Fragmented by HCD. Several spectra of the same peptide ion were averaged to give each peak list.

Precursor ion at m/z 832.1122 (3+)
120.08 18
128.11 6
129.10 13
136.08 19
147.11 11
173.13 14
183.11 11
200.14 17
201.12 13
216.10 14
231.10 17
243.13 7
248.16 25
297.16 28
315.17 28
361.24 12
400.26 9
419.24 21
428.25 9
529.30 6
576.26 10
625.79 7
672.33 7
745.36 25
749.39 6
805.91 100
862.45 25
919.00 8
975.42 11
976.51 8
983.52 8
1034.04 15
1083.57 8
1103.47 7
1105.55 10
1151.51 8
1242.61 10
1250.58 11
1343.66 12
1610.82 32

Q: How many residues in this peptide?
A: 22 residues long.

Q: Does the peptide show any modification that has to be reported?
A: Yes, carbamidomethylation on C17.

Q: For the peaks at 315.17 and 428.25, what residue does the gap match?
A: Delta = 113.08; match: leucine or isoleucine (L/I) (residue mass 113.08).

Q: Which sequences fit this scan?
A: VTNLTELLPGITHEQVC[+57.0215]EVITK (99%)

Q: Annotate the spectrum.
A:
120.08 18 ?
128.11 6 ?
129.10 13 y1-18
136.08 19 ?
147.11 11 y1
173.13 14 a2
183.11 11 b2-18
200.14 17 ?
201.12 13 b2
216.10 14 internal TN
231.10 17 internal TE
243.13 7 internal EL
248.16 25 y2
297.16 28 b3-18
315.17 28 b3
361.24 12 y3
400.26 9 a4
419.24 21 ?
428.25 9 b4
529.30 6 b5
576.26 10 ?
625.79 7 ?
672.33 7 y11(2+)
745.36 25 ?
749.39 6 y6
805.91 100 y14(2+)
862.45 25 y15(2+)
919.00 8 y16(2+)
975.42 11 ?
976.51 8 y8
983.52 8 y17(2+)
1034.04 15 y18(2+)
1083.57 8 ?
1103.47 7 ?
1105.55 10 y9
1151.51 8 ?
1242.61 10 y10
1250.58 11 ?
1343.66 12 y11
1610.82 32 y14

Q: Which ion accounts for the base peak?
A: The ion at m/z 805.91 is y14(2+), corresponding to the last 14 residues (PGITHEQVCEVITK), charge 2+.

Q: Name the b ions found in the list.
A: b2, b3, b4 and b5.